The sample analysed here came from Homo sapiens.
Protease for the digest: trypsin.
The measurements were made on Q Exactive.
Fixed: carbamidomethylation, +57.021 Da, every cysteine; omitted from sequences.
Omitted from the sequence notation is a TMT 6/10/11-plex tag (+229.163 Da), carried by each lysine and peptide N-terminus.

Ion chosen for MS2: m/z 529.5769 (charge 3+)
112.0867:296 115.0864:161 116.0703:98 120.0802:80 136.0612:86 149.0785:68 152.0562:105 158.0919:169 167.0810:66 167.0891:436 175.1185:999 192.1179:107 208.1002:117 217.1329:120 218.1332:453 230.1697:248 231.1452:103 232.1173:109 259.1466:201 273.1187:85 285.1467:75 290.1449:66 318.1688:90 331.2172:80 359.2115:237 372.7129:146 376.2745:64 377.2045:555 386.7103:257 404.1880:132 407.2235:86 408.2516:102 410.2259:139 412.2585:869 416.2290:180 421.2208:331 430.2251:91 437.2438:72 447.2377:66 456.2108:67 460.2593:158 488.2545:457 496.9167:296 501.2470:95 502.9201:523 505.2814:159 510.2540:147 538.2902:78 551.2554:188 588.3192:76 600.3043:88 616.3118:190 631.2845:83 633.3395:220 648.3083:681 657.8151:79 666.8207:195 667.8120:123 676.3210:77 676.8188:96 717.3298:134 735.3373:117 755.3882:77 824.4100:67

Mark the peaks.
y1 +R	175.12
y2 +D	290.14
y3 +N	404.19
y4 +F	551.26
y5 +P	648.31
b1 +E	359.21
b2 +E	488.25
b3 +Q	616.31
b4²⁺ +R	386.71
y1-NH3	158.09
y2-NH3	273.12
y5-NH3	631.28
y6-H3PO4	717.33
y8-H3PO4²⁺	501.25
b4-NH3	755.39
b5-H3PO4²⁺	421.22
b8-H3PO4²⁺	600.30
b9-H3PO4²⁺	657.82
a1	331.22
a2	460.26
a3	588.32
p-H3PO4³⁺	496.92
imm. R-NH3	112.09
imm. F	120.08
tag ion	230.17

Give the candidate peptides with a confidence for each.
EEQRS(+79.97)PFNDR
Estimated confidence: confident

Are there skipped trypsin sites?
1, on the C-terminal side of R4.

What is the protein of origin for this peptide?
Pre-mRNA cleavage complex 2 protein Pcf11 (PCF11, O94913), residues 701 to 710.

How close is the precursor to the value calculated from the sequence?
The calculated m/z is 529.5769, so the error is 0.0 ppm.